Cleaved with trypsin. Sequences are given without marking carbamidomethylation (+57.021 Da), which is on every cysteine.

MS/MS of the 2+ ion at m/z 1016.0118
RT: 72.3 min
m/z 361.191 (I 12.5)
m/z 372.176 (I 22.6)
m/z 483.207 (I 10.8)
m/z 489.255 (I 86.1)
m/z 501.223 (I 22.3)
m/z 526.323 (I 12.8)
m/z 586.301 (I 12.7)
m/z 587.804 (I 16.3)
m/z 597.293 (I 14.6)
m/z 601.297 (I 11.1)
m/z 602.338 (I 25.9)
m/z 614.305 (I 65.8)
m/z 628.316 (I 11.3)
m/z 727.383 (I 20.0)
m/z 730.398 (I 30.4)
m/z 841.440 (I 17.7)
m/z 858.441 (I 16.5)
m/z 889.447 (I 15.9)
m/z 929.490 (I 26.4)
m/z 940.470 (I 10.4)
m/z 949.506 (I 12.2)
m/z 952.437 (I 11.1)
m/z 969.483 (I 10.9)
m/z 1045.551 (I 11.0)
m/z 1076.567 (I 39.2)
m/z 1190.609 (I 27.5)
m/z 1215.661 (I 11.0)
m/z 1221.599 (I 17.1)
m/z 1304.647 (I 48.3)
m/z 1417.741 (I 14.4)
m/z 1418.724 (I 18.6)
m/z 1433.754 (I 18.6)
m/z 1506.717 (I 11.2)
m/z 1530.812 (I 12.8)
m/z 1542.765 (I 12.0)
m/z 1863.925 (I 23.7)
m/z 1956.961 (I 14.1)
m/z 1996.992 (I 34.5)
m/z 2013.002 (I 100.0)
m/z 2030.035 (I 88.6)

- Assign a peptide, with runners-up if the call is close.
  EIEELLNNFAQQIGAWR
ID confidence: 99%

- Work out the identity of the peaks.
  372.18 → b3
483.21 → b4-H2O
489.26 → y4
501.22 → b4
602.34 → y5
614.31 → b5
727.38 → b6
730.40 → y6
841.44 → b7
929.49 → y8
1076.57 → y9
1190.61 → y10
1304.65 → y11
1417.74 → y12
1530.81 → y13
1542.77 → b13

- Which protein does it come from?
  Exportin-6 (XPO6, Q96QU8), residues 30 to 46.

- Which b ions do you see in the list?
  b3, b4, b5, b6, b7 and b13.

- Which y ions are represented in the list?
  y4, y5, y6, y8, y9, y10, y11, y12 and y13.